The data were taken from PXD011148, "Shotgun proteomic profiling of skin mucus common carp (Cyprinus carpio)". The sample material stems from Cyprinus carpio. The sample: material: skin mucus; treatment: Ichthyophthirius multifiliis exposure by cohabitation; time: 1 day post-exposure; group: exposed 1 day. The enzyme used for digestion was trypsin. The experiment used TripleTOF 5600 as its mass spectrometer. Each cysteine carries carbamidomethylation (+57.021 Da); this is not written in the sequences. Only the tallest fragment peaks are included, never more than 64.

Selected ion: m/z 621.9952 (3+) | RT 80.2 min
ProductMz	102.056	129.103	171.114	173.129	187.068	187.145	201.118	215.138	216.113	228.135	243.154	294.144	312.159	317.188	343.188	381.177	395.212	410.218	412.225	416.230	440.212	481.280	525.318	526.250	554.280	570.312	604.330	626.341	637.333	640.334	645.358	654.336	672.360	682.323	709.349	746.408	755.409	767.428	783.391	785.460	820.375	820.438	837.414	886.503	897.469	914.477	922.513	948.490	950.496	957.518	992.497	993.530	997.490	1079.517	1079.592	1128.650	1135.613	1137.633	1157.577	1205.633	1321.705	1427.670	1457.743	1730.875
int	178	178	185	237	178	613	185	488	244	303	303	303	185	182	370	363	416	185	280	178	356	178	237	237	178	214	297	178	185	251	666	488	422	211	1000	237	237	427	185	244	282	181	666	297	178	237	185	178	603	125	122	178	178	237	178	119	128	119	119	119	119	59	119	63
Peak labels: 294.144 y2, 381.177 y3, 709.349 y6, 837.414 y7, 950.496 y8, 1079.517 y9, 215.138 b2, 672.360 b6, 914.477 b8, 129.103 y1-H2O, 820.375 y7-NH3, 412.225 b4-H2O, 654.336 b6-H2O, 767.428 b7-H2O, 897.469 b8-NH3, 1137.633 b10-H2O, 187.145 a2, 102.056 E immonium
Leading candidate: TLQSLEIELQSQLSM(ox)K, highly likely, 90%
PTMs: oxidation on M15
Theoretical neutral mass: 1862.9659 Da
Error: -1.2 ppm
Share of listed intensity explained: 42%
Residues whose order the peaks leave open: T1-L2, Q3-E6, S11-L13, M15-K16